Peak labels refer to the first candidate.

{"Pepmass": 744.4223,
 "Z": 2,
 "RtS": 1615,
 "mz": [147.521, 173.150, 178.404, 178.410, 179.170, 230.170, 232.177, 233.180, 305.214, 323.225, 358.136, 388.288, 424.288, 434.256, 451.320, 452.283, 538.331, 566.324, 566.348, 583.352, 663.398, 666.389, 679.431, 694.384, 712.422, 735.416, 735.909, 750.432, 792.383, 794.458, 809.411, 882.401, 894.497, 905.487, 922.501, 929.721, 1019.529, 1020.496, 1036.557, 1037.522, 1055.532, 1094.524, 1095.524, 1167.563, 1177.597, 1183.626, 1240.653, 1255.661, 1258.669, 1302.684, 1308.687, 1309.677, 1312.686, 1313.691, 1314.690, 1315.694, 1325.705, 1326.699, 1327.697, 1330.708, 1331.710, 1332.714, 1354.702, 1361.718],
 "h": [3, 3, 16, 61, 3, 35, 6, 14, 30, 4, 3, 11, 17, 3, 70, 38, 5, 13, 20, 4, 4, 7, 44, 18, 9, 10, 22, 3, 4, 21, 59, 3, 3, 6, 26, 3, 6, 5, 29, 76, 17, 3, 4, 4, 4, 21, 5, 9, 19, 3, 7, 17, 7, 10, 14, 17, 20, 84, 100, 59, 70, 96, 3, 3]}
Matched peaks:
m/z 451.320: y1
m/z 566.348: y2
m/z 679.431: y3
m/z 794.458: y4
m/z 1036.557: y6
m/z 452.283: b1
m/z 566.324: b2
m/z 694.384: b3
m/z 809.411: b4
m/z 922.501: b5
m/z 1037.522: b6
m/z 792.383: b4-NH3
m/z 1020.496: b6-NH3
m/z 424.288: a1
m/z 538.331: a2
m/z 666.389: a3
m/z 894.497: a5
m/z 735.416: parent-H2O²⁺
m/z 735.909: parent-NH3²⁺
m/z 358.136: internal NQD
m/z 305.214: intact tag
Proposed peptide: [+304.2071]-FNQDLDK[+304.2071] (99%)
Modifications: a TMTpro tag on the N-terminus and a TMTpro tag on K7
Elemental formula: C54[13C]14H108N12[15N]4O20
Precursor error: +1.6 ppm
Share of listed intensity explained: 40%
Backbone bonds with an ion: 6 of 6
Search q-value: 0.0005
From protein: Lipase member H (LIPH, Q8WWY8)
Measured neutral mass: 1486.830 Da
Order not fixed by the main ion series: none

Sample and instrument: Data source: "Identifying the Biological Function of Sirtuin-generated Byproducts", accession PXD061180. The analysed material came from Homo sapiens. Recorded for this sample: strain: HCT116; material: cell lysate; extract: soluble fraction after 48-58 °C heat gradient; multiplexed treatments: water control, O-acetyl-ADP-ribose, ADP-ribose, nicotinamide, NAD, AMP (1 mM each). The digestion used trypsin. Which instrument and fragmentation? Orbitrap Fusion Lumos and HCD.